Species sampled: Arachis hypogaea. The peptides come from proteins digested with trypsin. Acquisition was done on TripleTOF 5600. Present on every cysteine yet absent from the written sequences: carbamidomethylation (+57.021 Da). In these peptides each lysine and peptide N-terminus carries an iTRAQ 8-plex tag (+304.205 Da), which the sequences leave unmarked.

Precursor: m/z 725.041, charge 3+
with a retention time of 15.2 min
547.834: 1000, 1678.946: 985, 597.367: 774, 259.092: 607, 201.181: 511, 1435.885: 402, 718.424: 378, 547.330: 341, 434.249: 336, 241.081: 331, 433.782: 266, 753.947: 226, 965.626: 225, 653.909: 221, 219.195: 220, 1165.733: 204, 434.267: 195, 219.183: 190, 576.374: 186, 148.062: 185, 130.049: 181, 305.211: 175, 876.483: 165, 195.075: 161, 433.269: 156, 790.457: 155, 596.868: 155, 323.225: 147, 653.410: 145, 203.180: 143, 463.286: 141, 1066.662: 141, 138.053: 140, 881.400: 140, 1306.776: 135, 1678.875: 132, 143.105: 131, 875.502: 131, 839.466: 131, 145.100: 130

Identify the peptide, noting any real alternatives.
EKVEVIEAGDAM(ox)EE [confident]

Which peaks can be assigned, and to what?
130.05	y1-H2O
148.06	y1
259.09	y2-H2O
305.21	cleaved tag
433.78	b2(2+)
434.25	b1
547.83	b4(2+)
597.37	b5(2+)
653.91	b6(2+)
718.42	b7(2+)
753.95	b8(2+)
875.50	b11(2+)
965.63	b3
1435.89	b7
1678.95	b10